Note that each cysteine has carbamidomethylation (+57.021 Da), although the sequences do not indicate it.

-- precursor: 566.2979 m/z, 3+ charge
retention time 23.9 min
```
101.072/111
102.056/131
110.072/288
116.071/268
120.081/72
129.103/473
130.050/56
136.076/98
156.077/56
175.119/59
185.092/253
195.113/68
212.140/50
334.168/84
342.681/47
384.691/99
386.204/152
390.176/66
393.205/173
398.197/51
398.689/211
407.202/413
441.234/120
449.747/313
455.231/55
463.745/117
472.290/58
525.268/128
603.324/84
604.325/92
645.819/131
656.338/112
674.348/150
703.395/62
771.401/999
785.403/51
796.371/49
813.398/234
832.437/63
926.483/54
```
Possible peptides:
1. KNRGNNEIPSDRSLP: 90%
Mods: none
Theoretical neutral mass: 1695.8652 Da
Explained intensity: 57%
Bonds covered: 6 of 14
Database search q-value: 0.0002
Neutral mass: 1695.872 Da
Residues the ladder does not order: K1-N6, S10-D11, R12-L14
Ion assignments: 116.071 is y1, 472.290 is y4, 674.348 is y6, 771.401 is y7, 386.204 is y7^2, 342.681 is b6^2, 813.398 is b7, 407.202 is b7^2, 926.483 is b8, 463.745 is b8^2, 656.338 is y6-18, 334.168 is b6-17^2, 796.371 is b7-17, 398.197 is b7-18^2, 398.689 is b7-17^2, 455.231 is b8-17^2, 785.403 is a7, 185.092 is internal PS, 102.056 is imm E

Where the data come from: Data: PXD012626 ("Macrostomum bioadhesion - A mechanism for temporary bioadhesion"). Biological source: Macrostomum lignano. Experimental condition: strain: DV1; material: tail tissue; extract: deglycosylated. Protease used: Lys-N. Fragment spectra were generated by HCD and measured on Q Exactive.